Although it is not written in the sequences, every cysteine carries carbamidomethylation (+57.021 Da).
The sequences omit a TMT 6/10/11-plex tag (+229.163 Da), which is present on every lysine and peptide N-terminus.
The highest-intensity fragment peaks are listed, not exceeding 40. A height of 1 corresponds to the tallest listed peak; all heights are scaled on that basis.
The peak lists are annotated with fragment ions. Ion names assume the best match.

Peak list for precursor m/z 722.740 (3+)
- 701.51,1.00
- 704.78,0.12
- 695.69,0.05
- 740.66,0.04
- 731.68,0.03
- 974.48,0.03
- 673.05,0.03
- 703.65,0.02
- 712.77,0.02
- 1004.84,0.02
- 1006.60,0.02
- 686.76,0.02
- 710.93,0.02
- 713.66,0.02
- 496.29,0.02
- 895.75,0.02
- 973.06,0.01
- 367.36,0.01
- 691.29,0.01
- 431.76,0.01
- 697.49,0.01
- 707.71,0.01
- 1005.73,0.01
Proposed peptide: unknown

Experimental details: Source species: Saccharomyces cerevisiae. Yeast proteome changes during the heat shock response were quantified with TMT 2-plex labelling to assess the precision of peptide-level quantitation using multinotch MS3. Each labelled mix combines two conditions, was fractionated by basic-pH reversed-phase chromatography, and was analysed as a series of fractions; three such experiments were run. Fragment tolerance: 0.5 m/z.